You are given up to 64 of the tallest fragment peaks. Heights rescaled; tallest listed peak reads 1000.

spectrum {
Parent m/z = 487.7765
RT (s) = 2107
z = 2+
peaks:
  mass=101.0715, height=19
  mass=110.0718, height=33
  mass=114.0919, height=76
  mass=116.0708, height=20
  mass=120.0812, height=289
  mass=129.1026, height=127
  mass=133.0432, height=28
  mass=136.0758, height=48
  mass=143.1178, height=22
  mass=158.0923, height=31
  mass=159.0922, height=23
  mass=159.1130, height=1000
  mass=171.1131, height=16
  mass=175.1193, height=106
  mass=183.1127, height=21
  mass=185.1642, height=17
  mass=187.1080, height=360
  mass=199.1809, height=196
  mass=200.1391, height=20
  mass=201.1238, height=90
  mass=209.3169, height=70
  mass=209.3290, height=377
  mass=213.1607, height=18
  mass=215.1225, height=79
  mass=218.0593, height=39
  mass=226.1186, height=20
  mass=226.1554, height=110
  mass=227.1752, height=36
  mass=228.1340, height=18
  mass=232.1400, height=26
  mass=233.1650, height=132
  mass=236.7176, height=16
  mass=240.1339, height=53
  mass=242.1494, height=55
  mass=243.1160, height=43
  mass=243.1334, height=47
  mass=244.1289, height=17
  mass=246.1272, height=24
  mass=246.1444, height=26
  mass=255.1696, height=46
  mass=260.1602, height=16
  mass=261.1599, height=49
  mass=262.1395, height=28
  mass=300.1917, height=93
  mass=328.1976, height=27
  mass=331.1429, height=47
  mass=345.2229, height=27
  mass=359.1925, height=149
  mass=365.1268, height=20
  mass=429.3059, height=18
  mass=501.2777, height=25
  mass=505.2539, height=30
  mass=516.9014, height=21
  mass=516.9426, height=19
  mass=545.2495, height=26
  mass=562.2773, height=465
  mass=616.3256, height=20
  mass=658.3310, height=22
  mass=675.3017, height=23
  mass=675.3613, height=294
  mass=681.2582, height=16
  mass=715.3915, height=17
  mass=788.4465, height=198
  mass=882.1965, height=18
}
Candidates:
#1 SVLIGC[+57.0215]LGR (very high, 99%)
Modifications: carbamidomethylation on C6; Chemical formula: C41H75N13O12S; Backbone bonds with an ion: 7 of 8; Residues the ladder does not order: S1-V2
Ion assignments: 175.1193 is y1; 232.1400 is y2; 345.2229 is y3; 505.2539 is y4; 562.2773 is y5; 675.3613 is y6; 788.4465 is y7; 187.1080 is b2; 300.1917 is b3; 158.0923 is y1-NH3; 328.1976 is y3-NH3; 545.2495 is y5-NH3; 658.3310 is y6-NH3; 159.1130 is a2; 143.1178 is internal IG-CO; 171.1131 is internal IG; 185.1642 is internal VL-CO; 199.1809 is internal LI-CO; 213.1607 is internal VL; 218.0593 is internal GC[+57.0215]; 227.1752 is internal LI; 331.1429 is internal IGC[+57.0215]; 133.0432 is imm(C(cam))

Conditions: Sample: Macrostomum lignano. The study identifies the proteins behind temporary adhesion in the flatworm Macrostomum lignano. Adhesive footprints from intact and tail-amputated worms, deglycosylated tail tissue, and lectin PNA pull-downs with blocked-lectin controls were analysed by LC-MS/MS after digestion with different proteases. Conditions of this sample: strain: DV1. The peptides result from digestion with trypsin. The fragmentation method was HCD, and the measurements were made on Q Exactive.